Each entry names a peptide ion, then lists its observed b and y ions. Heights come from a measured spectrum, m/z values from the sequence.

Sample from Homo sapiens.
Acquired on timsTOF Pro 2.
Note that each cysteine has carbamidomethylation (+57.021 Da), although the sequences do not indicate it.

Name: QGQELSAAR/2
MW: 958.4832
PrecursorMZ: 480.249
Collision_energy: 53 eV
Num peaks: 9
175.119 36 y(1)+
246.156 33 y(2)+
314.146 22 b(3)+
317.193 21 y(3)+
404.225 38 y(4)+
517.309 100 y(5)+
646.352 77 y(6)+
774.410 21 y(7)+
831.432 25 y(8)+

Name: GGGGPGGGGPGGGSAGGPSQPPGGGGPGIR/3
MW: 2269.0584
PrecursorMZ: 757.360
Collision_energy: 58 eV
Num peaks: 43
229.093 3 b(4)+
288.203 4 y(2)+
307.174 5 y(7)++
326.146 18 b(5)+
345.224 5 y(3)+
383.167 9 b(6)+
384.212 17 y(9)++
432.738 60 y(10)++
440.189 5 b(7)+
442.277 7 y(4)+
496.767 3 y(11)++
497.210 6 b(8)+
499.299 8 y(5)+
554.232 8 b(9)+
556.320 10 y(6)+
588.810 7 y(13)++
613.342 27 y(7)+
617.320 5 y(14)++
651.285 6 b(10)+
670.363 46 y(8)+
681.350 5 y(16)++
708.306 12 b(11)+
753.376 4 y(18)++
765.327 4 b(12)+
767.416 100 y(9)+
810.398 1 y(20)++
822.349 4 b(13)+
858.924 3 y(21)++
864.469 87 y(10)+
887.435 6 y(22)++
909.381 2 b(14)+
980.418 12 b(15)+
992.527 13 y(11)+
1021.494 4 y(26)++
1037.440 4 b(16)+
1050.004 4 y(27)++
1079.559 4 y(12)+
1094.461 15 b(17)+
1176.612 3 y(13)+
1233.633 2 y(14)+
1278.546 2 b(19)+
1290.655 4 y(15)+
1406.604 15 b(20)+

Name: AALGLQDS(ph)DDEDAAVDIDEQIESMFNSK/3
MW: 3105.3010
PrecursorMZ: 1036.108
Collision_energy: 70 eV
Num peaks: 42
234.145 22 y(2)+
248.132 16 y(4)++
256.166 17 b(3)+
313.187 52 b(4)+
348.188 45 y(3)+
357.168 15 y(6)++
426.271 39 b(5)+
478.231 2 y(8)++
495.256 66 y(4)+
542.261 13 y(9)++
554.330 30 b(6)+
606.782 17 y(10)++
626.297 38 y(5)+
669.357 27 b(7)+
713.329 100 y(6)+
720.837 12 y(12)++
778.351 7 y(13)++
827.885 17 y(14)++
836.355 10 b(8)+
842.371 82 y(7)+
863.404 8 y(15)++
951.382 17 b(9)+
955.455 83 y(8)+
956.436 13 y(17)++
1066.409 11 b(10)+
1083.514 25 y(9)+
1195.451 9 b(11)+
1212.557 23 y(10)+
1310.478 21 b(12)+
1327.583 32 y(11)+
1381.516 15 b(13)+
1426.079 10 y(25)++
1440.667 16 y(12)+
1452.553 20 b(14)+
1551.621 14 b(15)+
1555.694 27 y(13)+
1654.763 8 y(14)+
1666.648 18 b(16)+
1725.800 5 y(15)+
1779.732 14 b(17)+
1796.837 4 y(16)+
1894.759 5 b(18)+

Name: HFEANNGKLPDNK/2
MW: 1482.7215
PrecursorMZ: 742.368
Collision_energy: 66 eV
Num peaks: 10
261.156 65 y(2)+
285.135 100 b(2)+
376.183 69 y(3)+
414.177 42 b(3)+
473.235 69 y(4)+
485.214 88 b(4)+
586.320 56 y(5)+
599.257 68 b(5)+
770.322 9 b(7)+
771.436 50 y(7)+

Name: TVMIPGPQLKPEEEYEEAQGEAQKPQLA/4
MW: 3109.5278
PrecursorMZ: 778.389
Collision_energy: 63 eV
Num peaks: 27
201.123 61 b(2)+
203.139 36 y(2)+
331.198 48 y(3)+
332.164 91 b(3)+
428.250 100 y(4)+
445.248 33 b(4)+
471.256 27 y(9)++
533.310 44 b(10)++
542.301 22 b(5)+
556.345 65 y(5)+
635.325 34 y(12)++
684.404 30 y(6)+
696.375 27 b(7)+
699.847 30 y(13)++
755.441 45 y(7)+
856.932 45 b(15)++
884.484 22 y(8)+
941.505 81 y(9)+
1069.564 29 y(10)+
1140.601 33 y(11)+
1269.643 42 y(12)+
1333.651 26 y(24)++
1398.686 26 y(13)+
1549.793 6 b(14)+
1690.792 6 y(15)+
1712.856 23 b(15)+
1948.877 12 y(17)+

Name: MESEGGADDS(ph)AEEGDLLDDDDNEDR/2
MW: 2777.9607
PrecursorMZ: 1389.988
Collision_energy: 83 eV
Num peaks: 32
261.090 33 b(2)+
290.146 74 y(2)+
348.122 46 b(3)+
419.188 40 y(3)+
477.165 11 b(4)+
533.231 61 y(4)+
534.186 31 b(5)+
591.208 9 b(6)+
648.258 40 y(5)+
662.245 41 b(7)+
763.285 83 y(6)+
777.272 27 b(8)+
878.312 55 y(7)+
892.299 14 b(9)+
993.339 100 y(8)+
1059.297 11 b(10)+
1106.423 53 y(9)+
1130.334 12 b(11)+
1219.507 37 y(10)+
1259.377 16 b(12)+
1334.534 12 y(11)+
1388.420 12 b(13)+
1391.556 22 y(12)+
1445.441 7 b(14)+
1520.598 23 y(13)+
1560.468 3 b(15)+
1649.641 13 y(14)+
1673.552 13 b(16)+
1720.678 7 y(15)+
1786.636 11 b(17)+
1887.676 12 y(16)+
1901.663 10 b(18)+

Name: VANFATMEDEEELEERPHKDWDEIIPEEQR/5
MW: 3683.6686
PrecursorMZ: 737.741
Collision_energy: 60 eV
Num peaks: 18
171.113 33 b(2)+
303.178 46 y(2)+
329.661 50 y(5)++
432.220 50 y(3)+
432.224 23 b(4)+
503.261 7 b(5)+
507.267 34 y(8)++
561.263 11 y(4)+
658.315 100 y(5)+
771.400 26 y(6)+
884.484 44 y(7)+
896.437 24 y(14)++
974.487 41 y(15)++
1013.526 20 y(8)+
1039.009 26 y(16)++
1064.468 33 b(18)++
1128.553 22 y(9)+
1457.645 30 b(24)++

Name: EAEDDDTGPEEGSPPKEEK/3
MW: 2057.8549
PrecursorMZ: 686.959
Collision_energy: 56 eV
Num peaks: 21
201.087 24 b(2)+
330.130 10 b(3)+
405.198 24 y(3)+
445.157 10 b(4)+
500.751 45 y(9)++
533.293 19 y(4)+
613.799 26 y(11)++
630.346 29 y(5)+
642.309 33 y(12)++
692.833 20 y(13)++
727.398 100 y(6)+
750.347 30 y(14)++
776.258 32 b(7)+
814.430 40 y(7)+
865.374 29 y(16)++
871.452 31 y(8)+
929.895 48 y(17)++
965.413 26 y(18)++
1000.495 4 y(9)+
1129.537 5 y(10)+
1283.611 26 y(12)+